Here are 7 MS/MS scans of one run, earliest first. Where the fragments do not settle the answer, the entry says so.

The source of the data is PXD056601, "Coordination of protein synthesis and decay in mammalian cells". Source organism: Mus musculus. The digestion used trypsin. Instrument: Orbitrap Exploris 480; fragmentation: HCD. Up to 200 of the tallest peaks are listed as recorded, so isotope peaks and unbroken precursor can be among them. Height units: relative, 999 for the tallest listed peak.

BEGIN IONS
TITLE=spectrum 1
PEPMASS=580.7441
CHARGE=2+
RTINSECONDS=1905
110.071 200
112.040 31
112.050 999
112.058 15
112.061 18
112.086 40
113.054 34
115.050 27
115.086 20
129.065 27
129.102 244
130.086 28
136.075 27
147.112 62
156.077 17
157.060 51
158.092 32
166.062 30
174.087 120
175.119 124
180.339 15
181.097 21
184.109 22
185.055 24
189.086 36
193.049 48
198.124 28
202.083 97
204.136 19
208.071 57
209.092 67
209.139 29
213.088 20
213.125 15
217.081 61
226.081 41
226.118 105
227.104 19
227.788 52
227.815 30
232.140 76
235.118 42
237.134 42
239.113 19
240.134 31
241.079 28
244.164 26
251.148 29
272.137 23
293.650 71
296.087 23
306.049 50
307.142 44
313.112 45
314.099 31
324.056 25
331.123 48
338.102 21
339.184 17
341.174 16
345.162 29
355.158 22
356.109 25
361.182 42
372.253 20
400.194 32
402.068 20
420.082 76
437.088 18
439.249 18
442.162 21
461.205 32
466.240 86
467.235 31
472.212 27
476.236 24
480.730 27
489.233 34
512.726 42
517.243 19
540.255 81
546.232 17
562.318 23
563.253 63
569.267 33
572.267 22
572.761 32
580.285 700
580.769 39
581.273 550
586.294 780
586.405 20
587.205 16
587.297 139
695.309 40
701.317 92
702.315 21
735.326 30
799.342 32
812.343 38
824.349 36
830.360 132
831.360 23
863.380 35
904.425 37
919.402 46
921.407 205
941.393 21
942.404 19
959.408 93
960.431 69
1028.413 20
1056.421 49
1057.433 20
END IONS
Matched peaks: 175.119 y1, 232.140 y2, 361.182 y3, 489.233 y4, 586.294 y5, 293.650 y5++, 701.317 y6, 830.360 y7, 959.408 y8, 202.083 b2, 331.123 b3, 158.092 y1-NH3, 472.212 y4-NH3, 569.267 y5-NH3, 812.343 y7-H2O, 941.393 y8-H2O, 1028.413 y9-H2O, 185.055 b2-NH3, 313.112 b3-H2O, 314.099 b3-NH3, 442.162 b4-H2O, 174.087 a2, 355.158 int. PQE, 112.086 immonium R-NH3, 587.297 y5 iso1, 702.315 y6 iso1, 831.360 y7 iso1, 942.404 y8-H2O iso1
Possible identities:
#1 NSEEDPQEGR: secure, 99%
Modifications: none; Formula: C44H69N15O22; Theoretical neutral mass: 1159.4742 Da; Error: -0.4 ppm; Cleavages seen: 8 of 9; Source protein: Neuroblastoma amplified sequence (Nbas, E9Q411); Protein positions: 1921-1930; Order not fixed by the main ion series: N1-S2

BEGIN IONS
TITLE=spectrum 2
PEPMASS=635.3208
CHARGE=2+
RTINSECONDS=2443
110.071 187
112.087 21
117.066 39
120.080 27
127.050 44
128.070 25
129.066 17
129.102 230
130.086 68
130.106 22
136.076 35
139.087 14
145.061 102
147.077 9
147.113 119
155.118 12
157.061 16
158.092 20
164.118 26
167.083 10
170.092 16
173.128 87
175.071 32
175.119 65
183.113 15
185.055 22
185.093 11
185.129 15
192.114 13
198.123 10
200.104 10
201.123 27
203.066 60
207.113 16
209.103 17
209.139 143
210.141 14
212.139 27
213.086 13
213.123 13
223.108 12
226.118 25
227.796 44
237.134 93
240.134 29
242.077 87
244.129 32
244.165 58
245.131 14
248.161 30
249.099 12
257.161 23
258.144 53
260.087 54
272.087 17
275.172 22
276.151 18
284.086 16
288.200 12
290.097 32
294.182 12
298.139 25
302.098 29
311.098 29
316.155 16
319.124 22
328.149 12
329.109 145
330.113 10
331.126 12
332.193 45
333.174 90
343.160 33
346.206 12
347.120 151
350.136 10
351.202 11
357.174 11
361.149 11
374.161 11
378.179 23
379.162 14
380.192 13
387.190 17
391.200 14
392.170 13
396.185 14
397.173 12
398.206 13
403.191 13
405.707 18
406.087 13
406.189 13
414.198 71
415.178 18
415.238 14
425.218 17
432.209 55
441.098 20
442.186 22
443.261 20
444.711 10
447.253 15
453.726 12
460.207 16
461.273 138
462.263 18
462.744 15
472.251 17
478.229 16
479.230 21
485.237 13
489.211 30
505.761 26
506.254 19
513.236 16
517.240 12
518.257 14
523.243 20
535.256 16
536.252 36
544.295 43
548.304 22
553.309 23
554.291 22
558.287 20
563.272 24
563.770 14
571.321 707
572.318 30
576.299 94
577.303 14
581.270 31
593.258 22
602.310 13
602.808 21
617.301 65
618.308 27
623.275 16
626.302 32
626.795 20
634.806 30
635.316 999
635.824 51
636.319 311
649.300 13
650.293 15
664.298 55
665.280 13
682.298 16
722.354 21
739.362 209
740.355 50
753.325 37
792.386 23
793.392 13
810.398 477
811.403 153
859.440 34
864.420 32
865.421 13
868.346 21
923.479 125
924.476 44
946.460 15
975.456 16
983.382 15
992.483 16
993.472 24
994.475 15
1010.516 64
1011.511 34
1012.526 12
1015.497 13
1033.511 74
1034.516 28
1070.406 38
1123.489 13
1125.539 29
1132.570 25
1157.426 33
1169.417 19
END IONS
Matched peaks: 147.113 y1, 275.172 y2, 346.206 y3, 447.253 y4, 548.304 y5, 859.440 y8, 1033.511 y10, 1132.570 y11, 237.134 b2, 623.275 b6, 722.354 b7, 129.102 y1-H2O, 130.086 y1-NH3, 257.161 y2-H2O, 258.144 y2-NH3, 1015.497 y10-H2O, 558.287 y11-NH3++, 403.191 b8-H2O++, 453.726 b9-H2O++, 209.139 a2, 110.071 immonium H, 130.106 y1-H2O iso1, 210.141 a2 iso1, 1034.516 y10 iso1
Possible identities:
#1 HVSSPDVTTAQK: probable, 90%
Modifications: none; Formula: C53H88N16O20; Theoretical neutral mass: 1268.6361 Da; Error: -7.1 ppm; Cleavages seen: 9 of 11; Source protein: Tyrosyl-DNA phosphodiesterase 1 (Tdp1, Q8BJ37); Protein positions: 116-127; Order not fixed by the main ion series: P5-D6
Probable co-eluting peptide: GSDSIAYDKGEK (2+), giving 145.061 b2, 260.087 b3, 333.174 y3, 347.120 b4, 460.207 b5, 461.273 y4, 576.299 y5, 739.362 y6, 810.398 y7, 923.479 y8, 1010.516 y9, 1123.489 b11, 1125.539 y10

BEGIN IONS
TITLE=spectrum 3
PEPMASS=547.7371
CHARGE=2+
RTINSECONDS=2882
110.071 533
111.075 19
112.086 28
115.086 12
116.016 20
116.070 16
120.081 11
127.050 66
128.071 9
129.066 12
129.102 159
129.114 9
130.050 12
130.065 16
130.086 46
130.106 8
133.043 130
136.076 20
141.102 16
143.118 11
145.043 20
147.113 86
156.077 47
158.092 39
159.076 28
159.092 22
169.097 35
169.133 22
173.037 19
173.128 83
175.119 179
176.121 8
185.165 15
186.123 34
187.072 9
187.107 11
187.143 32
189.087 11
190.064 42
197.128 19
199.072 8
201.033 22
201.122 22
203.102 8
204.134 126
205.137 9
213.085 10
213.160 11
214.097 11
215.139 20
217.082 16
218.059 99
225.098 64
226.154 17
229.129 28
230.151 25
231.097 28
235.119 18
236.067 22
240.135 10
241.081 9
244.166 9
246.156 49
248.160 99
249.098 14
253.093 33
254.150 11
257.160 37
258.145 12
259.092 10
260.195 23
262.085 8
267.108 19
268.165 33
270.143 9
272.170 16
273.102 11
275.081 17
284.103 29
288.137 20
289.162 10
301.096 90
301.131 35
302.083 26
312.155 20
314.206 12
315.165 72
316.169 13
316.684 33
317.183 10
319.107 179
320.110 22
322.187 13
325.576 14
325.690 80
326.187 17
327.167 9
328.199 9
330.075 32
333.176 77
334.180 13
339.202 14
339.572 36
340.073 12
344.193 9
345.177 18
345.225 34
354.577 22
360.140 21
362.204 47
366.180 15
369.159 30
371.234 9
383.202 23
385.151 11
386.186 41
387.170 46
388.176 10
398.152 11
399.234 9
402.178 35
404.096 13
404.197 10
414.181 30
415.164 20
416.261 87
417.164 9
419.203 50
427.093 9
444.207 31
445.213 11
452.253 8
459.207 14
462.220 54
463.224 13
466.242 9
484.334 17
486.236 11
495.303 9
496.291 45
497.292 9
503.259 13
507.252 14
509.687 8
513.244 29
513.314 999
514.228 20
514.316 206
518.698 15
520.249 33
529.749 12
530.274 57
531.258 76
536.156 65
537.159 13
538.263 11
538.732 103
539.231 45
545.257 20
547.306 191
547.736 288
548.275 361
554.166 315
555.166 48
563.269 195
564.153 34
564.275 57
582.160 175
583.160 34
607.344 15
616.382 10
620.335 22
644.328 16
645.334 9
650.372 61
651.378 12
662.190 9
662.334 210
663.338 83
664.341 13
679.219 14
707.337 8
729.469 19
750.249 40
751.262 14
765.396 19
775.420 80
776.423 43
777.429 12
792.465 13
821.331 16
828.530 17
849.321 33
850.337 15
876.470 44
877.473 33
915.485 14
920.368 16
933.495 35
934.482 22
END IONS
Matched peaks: 175.119 y1, 246.156 y2, 345.225 y3, 416.261 y4, 679.219 b5, 750.249 b6, 849.321 b7, 158.092 y1-NH3, 229.129 y2-NH3, 328.199 y3-NH3, 399.234 y4-NH3, 459.207 y8-NH3++, 662.190 b5-NH3, 133.043 a1, 262.085 a2, 821.331 a7, 538.732 p-H2O++, 547.736 p++, 112.086 immonium R-NH3, 129.114 immonium R, 176.121 y1 iso1, 539.231 p-H2O++ iso1
Possible identities:
#1 C[Carbamidomethyl]ETC[Carbamidomethyl]QAVAR: uncertain, 60%
#2 FPEEEEEGK via the M+1 peak: outside chance, 15%
Another sequence also explains some of the peaks.

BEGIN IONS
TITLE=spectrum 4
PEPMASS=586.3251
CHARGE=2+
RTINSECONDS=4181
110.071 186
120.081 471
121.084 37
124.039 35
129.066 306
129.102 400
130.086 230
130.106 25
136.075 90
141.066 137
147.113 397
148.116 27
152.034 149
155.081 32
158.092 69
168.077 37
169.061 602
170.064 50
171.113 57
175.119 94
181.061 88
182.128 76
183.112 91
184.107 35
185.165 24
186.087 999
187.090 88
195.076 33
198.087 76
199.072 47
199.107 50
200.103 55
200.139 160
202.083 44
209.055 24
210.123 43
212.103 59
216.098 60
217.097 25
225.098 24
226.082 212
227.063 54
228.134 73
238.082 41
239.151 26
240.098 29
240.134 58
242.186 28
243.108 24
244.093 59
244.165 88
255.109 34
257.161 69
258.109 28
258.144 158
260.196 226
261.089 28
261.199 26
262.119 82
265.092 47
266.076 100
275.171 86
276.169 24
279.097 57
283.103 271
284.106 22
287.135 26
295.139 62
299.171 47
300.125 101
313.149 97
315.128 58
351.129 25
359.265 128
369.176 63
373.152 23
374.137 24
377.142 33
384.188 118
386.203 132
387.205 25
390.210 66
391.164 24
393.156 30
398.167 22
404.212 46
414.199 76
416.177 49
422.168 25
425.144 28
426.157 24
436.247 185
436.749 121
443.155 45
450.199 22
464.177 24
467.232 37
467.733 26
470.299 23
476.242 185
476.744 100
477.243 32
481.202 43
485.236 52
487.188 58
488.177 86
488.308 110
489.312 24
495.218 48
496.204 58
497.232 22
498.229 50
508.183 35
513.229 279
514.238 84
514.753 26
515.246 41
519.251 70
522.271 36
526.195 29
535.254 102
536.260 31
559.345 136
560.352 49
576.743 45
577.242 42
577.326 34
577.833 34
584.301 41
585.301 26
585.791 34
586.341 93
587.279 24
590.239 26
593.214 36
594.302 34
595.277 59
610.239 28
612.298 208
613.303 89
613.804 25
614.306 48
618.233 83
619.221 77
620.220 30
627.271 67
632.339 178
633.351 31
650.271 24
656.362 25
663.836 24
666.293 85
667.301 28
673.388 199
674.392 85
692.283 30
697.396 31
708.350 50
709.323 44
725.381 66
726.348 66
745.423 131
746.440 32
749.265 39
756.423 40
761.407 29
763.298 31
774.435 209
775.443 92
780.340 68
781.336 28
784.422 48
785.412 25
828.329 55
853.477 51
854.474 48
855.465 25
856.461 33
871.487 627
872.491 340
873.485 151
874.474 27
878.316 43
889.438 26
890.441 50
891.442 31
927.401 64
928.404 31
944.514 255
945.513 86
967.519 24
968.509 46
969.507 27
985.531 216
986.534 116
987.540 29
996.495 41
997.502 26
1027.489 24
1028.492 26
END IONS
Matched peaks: 175.119 y1, 390.210 y3, 519.251 y4, 632.339 y5, 745.423 y6, 944.514 y8, 228.134 b2, 299.171 b3, 158.092 y1-NH3, 855.465 y7-H2O, 210.123 b2-H2O, 200.139 a2, 945.513 y8 iso1
Possible identities:
#1 QVAQILESQR: probable, 90%
Modifications: none; Formula: C49H86N16O17; Theoretical neutral mass: 1170.6357 Da; Error: -0.0 ppm; Cleavages seen: 7 of 9; Source protein: Rho guanine nucleotide exchange factor 25 (Arhgef25, Q9CWR0); Protein positions: 499-508; Order not fixed by the main ion series: Q1-V2, S8-Q9

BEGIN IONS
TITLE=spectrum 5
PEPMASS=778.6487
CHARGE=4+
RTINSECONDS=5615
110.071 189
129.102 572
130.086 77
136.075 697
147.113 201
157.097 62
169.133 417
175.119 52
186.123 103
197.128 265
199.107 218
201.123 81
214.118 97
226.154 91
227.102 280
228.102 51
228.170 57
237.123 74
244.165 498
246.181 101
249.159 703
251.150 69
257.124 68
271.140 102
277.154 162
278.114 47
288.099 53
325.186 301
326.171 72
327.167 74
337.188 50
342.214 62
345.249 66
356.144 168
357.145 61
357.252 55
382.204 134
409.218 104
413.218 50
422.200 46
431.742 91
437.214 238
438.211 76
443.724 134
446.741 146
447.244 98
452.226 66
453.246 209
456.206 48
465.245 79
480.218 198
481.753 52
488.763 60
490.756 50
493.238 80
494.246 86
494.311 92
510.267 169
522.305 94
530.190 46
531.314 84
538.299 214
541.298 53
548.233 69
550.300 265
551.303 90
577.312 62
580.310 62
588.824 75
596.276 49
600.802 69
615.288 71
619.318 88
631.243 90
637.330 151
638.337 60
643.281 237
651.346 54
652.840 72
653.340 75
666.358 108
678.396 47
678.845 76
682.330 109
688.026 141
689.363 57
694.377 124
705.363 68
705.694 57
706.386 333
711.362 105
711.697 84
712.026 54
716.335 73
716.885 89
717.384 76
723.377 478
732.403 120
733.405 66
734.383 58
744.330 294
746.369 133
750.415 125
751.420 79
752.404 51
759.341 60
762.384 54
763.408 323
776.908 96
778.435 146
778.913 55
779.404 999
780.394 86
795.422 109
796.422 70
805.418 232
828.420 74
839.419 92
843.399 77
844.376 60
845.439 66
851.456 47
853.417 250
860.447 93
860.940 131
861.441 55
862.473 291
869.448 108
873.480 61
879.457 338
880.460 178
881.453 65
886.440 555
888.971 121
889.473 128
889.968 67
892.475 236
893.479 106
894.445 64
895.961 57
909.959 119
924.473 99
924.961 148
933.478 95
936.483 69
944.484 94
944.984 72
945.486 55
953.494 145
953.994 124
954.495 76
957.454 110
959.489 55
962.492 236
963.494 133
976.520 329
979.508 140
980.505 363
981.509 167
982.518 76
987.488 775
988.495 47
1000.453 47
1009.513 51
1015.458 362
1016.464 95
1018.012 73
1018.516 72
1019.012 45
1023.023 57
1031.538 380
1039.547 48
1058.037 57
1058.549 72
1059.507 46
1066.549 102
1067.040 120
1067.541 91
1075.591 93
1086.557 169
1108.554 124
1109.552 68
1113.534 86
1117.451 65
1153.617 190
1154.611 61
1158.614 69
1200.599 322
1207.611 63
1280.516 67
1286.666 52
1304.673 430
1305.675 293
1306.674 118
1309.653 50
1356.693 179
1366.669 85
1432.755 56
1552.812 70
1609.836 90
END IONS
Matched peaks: 147.113 y1, 246.181 y2, 345.249 y3, 531.314 y5, 694.377 y6, 795.422 y7, 892.475 y8, 446.741 y8++, 979.508 y9, 1108.554 y10, 1207.611 y11, 1304.673 y12, 652.840 y12++, 1432.755 y13, 716.885 y13++, 888.971 y17++, 953.494 y18++, 1018.012 y19++, 1066.549 y20++, 711.362 y20+++, 437.214 b4, 550.300 b5, 637.330 b6, 750.415 b7, 879.457 b8, 980.505 b9, 490.756 b9++, 129.102 y1-H2O, 130.086 y1-NH3, 228.170 y2-H2O, 1286.666 y12-H2O, 851.456 y16-H2O++, 619.318 b6-H2O, 732.403 b7-H2O, 962.492 b9-H2O, 481.753 b9-H2O++, 1058.037 b20-H2O++, 1200.599 b23-H2O++, 201.123 a2, 409.218 a4, 522.305 a5, 326.171 int. PVE, 356.144 int. PEE, 548.233 int. PTYAD, 110.071 immonium H, 136.075 immonium Y, 357.145 int. PEE iso1, 447.244 y8++ iso1, 551.303 b5 iso1, 638.337 b6 iso1, 653.340 y12++ iso1, 711.697 y20+++ iso1, 712.026 y20+++ iso2, 717.384 y13++ iso1, 733.405 b7-H2O iso1, 751.420 b7 iso1, 796.422 y7 iso1, 880.460 b8 iso1, 889.473 y17++ iso1, 889.968 y17++ iso2, 893.479 y8 iso1, 953.994 y18++ iso1, 954.495 y18++ iso2, 963.494 b9-H2O iso1, 981.509 b9 iso1, 982.518 b9 iso2, 1018.516 y19++ iso1, 1019.012 y19++ iso2, 1109.552 y10 iso1, 1305.675 y12 iso1, 1306.674 y12 iso2
Possible identities:
#1 VEAHISLETPEEGTSVKPVESPTYADVVK: secure, 99%
Modifications: none; Formula: C137H219N33O49; Theoretical neutral mass: 3110.5659 Da; Error: -0.1 ppm; Cleavages seen: 21 of 28; Source protein: AHNAK nucleoprotein 2 (Ahnak2, A0A7N9VR94); Protein positions: 2976-3004; Order not fixed by the main ion series: V1-H4, G13-V16, A25-D26

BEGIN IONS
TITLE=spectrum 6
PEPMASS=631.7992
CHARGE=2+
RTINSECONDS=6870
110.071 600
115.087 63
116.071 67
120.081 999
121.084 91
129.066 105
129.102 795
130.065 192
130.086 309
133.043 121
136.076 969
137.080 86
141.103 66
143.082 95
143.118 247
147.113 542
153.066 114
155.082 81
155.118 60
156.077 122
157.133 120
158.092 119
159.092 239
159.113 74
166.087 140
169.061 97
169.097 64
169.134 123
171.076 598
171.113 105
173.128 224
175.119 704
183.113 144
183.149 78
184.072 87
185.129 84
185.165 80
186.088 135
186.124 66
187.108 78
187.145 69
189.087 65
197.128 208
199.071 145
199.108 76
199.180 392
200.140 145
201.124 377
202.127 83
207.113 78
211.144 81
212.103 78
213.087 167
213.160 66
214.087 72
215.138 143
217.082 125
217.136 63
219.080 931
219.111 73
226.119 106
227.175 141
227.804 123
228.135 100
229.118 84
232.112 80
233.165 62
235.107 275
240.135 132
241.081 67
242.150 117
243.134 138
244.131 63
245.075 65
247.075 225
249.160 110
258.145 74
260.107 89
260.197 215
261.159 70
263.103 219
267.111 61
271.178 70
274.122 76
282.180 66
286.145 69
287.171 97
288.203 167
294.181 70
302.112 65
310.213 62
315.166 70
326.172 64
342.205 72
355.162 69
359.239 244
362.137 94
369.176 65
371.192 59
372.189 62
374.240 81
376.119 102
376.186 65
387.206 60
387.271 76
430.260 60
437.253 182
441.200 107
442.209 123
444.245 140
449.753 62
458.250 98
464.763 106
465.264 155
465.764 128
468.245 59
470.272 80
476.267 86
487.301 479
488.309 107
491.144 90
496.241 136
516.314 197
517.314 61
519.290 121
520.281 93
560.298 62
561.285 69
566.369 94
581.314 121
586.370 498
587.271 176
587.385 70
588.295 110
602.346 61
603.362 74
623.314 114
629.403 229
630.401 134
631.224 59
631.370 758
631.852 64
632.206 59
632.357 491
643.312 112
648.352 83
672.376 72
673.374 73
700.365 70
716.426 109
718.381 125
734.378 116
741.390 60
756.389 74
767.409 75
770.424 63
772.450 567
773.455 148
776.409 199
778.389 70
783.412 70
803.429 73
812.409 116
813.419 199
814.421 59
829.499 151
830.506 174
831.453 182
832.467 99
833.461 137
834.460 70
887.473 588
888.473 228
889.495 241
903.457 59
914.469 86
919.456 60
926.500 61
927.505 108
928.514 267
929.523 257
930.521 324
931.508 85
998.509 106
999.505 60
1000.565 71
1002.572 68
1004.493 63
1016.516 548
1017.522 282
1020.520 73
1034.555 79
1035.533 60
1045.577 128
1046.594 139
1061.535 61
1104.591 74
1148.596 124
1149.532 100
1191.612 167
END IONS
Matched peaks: 175.119 y1, 288.203 y2, 359.239 y3, 487.301 y4, 586.370 y5, 772.450 y6, 887.473 y7, 444.245 y7++, 1016.516 y8, 247.075 b2, 376.119 b3, 491.144 b4, 158.092 y1-NH3, 271.178 y2-NH3, 470.272 y4-NH3, 998.509 y8-H2O, 219.080 a2, 159.092 immonium W, 488.309 y4 iso1, 773.455 y6 iso1, 888.473 y7 iso1, 999.505 y8-H2O iso1, 1017.522 y8 iso1
Possible identities:
#1 DMEDWVQAIR: probable, 90%
Modifications: none; Formula: C54H83N15O18S; Theoretical neutral mass: 1261.5761 Da; Error: +6.1 ppm; Cleavages seen: 8 of 9; Source protein: Rho GTPase-activating protein 22 (Arhgap22, Q8BL80); Protein positions: 138-147; Order not fixed by the main ion series: D1-M2
Probable co-eluting peptide: ILGSGIYSSSVLHGMVFK (3+), giving 147.113 y1, 227.175 b2, 294.181 y2, 581.314 y5, 831.453 y7, 930.521 y8, 1104.591 y10

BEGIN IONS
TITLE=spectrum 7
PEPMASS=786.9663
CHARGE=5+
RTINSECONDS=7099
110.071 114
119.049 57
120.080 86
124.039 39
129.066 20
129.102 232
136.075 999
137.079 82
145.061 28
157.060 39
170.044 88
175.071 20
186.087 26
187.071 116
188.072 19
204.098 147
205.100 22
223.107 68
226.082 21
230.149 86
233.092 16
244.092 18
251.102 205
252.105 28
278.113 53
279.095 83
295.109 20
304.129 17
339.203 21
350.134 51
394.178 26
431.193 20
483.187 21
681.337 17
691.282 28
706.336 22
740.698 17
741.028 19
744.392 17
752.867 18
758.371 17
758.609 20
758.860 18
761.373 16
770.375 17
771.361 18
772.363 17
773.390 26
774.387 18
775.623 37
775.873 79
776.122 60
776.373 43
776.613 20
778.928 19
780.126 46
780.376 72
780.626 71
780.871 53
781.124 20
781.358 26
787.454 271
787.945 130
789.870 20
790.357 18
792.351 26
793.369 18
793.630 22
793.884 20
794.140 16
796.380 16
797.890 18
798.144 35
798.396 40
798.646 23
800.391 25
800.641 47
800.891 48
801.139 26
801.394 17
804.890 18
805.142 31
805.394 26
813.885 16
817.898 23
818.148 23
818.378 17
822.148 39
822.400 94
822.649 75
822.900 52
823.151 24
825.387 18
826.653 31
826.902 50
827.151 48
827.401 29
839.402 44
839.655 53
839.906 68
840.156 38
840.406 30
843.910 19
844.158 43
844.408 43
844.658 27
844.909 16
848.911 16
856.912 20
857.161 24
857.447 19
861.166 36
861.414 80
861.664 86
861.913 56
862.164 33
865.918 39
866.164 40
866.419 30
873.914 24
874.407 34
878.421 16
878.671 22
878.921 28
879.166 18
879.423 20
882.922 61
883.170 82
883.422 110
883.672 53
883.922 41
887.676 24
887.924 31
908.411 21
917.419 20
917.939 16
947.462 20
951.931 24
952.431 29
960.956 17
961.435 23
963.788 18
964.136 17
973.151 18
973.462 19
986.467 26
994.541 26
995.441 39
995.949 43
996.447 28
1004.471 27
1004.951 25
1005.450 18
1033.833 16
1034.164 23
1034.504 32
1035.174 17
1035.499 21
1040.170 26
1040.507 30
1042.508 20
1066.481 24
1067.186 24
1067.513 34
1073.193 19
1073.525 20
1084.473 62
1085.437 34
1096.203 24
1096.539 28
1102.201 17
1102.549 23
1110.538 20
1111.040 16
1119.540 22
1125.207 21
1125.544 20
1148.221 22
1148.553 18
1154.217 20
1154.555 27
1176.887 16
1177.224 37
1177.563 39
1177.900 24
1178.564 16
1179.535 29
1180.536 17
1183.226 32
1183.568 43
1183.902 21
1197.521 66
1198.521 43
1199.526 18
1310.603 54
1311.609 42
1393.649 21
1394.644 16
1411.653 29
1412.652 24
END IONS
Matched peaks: 204.098 y2, 279.095 b2, 483.187 b4, 691.282 b6, 1197.521 b10, 1310.603 b11, 1411.653 b12, 706.336 b12++, 770.375 b13++, 1110.538 b19++, 740.698 b19+++, 186.087 y2-H2O, 187.071 y2-NH3, 350.134 y3-NH3, 1393.649 b12-H2O, 761.373 b13-H2O++, 251.102 a2, 431.193 int. PGEF, 681.337 int. PGEFIH, 110.071 immonium H, 120.080 immonium F, 136.075 immonium Y, 137.079 immonium Y iso1, 205.100 y2 iso1, 252.105 a2 iso1, 741.028 b19+++ iso1, 1111.040 b19++ iso1, 1198.521 b10 iso1, 1199.526 b10 iso2, 1311.609 b11 iso1, 1394.644 b12-H2O iso1, 1412.652 b12 iso1
Possible identities:
#1 DYFGAHTYELLTKPGEFIHTNWTGHGGSVSSSSYNA: probable, 90%
Modifications: none; Formula: C177H248N46O57; Theoretical neutral mass: 3929.7921 Da; Error: +0.8 ppm; Cleavages seen: 9 of 35; Source protein: 6-phosphogluconate dehydrogenase, decarboxylating (Pgd, Q9DCD0); Protein positions: 448-483; Order not fixed by the main ion series: D1-Y2, F3-G4, A5-H6, T7-L10, P14-H19, T20-Y34, N35-A36